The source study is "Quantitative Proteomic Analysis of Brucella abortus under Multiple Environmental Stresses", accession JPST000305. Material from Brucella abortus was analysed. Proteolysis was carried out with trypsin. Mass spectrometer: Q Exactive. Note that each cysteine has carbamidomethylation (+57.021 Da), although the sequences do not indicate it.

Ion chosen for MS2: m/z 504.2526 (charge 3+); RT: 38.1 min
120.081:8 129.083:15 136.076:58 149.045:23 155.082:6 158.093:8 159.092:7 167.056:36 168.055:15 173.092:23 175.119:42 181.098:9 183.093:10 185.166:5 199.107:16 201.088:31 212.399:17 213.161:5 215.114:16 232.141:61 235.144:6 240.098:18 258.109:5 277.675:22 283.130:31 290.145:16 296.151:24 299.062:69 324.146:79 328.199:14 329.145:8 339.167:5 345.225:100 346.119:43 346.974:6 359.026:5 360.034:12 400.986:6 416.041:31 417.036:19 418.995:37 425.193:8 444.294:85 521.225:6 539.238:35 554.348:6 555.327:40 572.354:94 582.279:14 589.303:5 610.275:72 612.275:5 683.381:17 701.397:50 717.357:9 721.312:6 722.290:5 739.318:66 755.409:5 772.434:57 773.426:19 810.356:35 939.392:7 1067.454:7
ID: HWTNAEAEQVIGR, 99%
Mods: none
Molecular formula: C65H99N21O21
Precursor error: +2.3 ppm
From protein: Catalase (katA, P0A327)
Position in protein: 223-235
Protein's organism: Brucella abortus
Assignments: y1-NH3 at 158.093, W immonium at 159.092, internal-AE-CO at 173.092, y1 at 175.119, internal-VI-CO at 185.166, internal-AE at 201.088, internal-VI at 213.161, y2-NH3 at 215.114, y2 at 232.141, internal-EQ-H2O at 240.098, internal-EQ at 258.109, a2 at 296.151, b2 at 324.146, y3-NH3 at 328.199, internal-AEQ at 329.145, y3 at 345.225, b3 at 425.193, y4 at 444.294, b4-H2O at 521.225, b4 at 539.238, y5-NH3 at 555.327, y5 at 572.354, a5 at 582.279, b5 at 610.275, y6-H2O at 683.381, y6 at 701.397, b6-H2O at 721.312, b6-NH3 at 722.290, b6 at 739.318, y7-NH3 at 755.409, y7 at 772.434, b7 at 810.356, b8 at 939.392, b9 at 1067.454